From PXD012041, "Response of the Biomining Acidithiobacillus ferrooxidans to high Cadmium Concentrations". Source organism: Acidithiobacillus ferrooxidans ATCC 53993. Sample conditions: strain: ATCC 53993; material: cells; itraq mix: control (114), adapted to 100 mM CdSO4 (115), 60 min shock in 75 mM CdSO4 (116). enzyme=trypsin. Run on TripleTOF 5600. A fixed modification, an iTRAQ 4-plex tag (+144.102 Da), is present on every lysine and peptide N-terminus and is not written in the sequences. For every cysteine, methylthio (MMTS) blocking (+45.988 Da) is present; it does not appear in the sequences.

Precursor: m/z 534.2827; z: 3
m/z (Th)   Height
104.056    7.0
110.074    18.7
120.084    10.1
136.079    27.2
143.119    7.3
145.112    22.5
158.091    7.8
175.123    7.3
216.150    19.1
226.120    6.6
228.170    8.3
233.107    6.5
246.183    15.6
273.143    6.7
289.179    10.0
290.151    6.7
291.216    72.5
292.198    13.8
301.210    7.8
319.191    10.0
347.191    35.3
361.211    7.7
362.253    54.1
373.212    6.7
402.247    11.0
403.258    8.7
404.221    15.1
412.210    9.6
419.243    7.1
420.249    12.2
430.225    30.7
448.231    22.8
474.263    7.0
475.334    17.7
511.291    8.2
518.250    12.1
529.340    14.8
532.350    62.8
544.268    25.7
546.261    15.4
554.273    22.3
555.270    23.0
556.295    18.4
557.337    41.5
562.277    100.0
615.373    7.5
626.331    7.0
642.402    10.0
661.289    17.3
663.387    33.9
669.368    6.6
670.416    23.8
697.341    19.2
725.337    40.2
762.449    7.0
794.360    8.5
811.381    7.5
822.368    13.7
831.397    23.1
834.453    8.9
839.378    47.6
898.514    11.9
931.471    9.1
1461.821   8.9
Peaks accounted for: imm(Y) = 136.079 | b1 = 216.150 | y1 = 291.216 | a2 = 319.191 | b2 = 347.191 | y2 = 362.253 | b3-H2O = 430.225 | b3 = 448.231 | y3 = 475.334 | y4 = 532.350 | b4-H2O = 544.268 | b4 = 562.277 | y5 = 663.387 | a5 = 697.341 | b5 = 725.337 | a6 = 811.381 | b6-NH3 = 822.368 | b6 = 839.378
Top hit: AMTNYNVMGLAK - 0.99
Modified residues: only the fixed ones
Monoisotopic mass: 1599.8357 Da
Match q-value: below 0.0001
Protein match: Enoyl-[acyl-carrier-protein] reductase [NADH] (DN052_06130, A0A2W1KJR0)
Stretches of unproven order: none